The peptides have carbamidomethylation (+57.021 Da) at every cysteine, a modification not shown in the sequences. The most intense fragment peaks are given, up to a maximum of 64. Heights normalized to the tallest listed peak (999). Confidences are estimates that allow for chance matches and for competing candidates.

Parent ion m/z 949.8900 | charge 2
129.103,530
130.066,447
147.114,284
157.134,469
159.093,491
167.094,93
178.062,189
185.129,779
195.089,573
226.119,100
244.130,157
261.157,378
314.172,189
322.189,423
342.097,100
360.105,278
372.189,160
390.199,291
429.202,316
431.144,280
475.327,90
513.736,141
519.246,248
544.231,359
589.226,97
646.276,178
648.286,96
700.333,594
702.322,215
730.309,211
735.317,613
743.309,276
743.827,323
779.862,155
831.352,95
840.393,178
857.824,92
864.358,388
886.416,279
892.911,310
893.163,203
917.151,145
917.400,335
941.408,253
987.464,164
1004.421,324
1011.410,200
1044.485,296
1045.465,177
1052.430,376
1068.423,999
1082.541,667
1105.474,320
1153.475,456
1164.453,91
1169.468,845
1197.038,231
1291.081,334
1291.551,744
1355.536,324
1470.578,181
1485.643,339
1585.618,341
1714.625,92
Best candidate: LAEDDWTGM(ox)ESEEENK
Confidence: firm, 99%
Competing matches: n/a
PTMs: oxidation on M9
Elemental formula: C77H115N19O35S
Precursor error: +6.9 ppm
Intensity explained: 57%
Bond coverage: 14 of 15
Protein match: Snurportin-1 (SNUPN, O95149)
Location: 65-80
Taxon: Homo sapiens
Peak labels: 129.103 y1-H2O; 147.114 y1; 157.134 a2; 159.093 Imm-W; 185.129 b2; 244.130 y2-NH3; 261.157 y2; 314.172 b3; 342.097 int. EDD-H2O; 360.105 int. EDD; 372.189 y3-H2O; 390.199 y3; 429.202 b4; 431.144 int. AEDD; 519.246 y4; 544.231 b5; 648.286 y5; 730.309 b6; 735.317 y6; 831.352 b7; 857.824 y14++; 864.358 y7; 1004.421 y9-CH4SO; 1011.410 y8; 1068.423 y9; 1105.474 y10-CH4SO; 1164.453 b10; 1169.468 y10; 1291.551 y11-CH4SO; 1355.536 y11; 1470.578 y12; 1585.618 y13; 1714.625 y14

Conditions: The sample under study is from Homo sapiens. Digest: trypsin. Fragmented using HCD.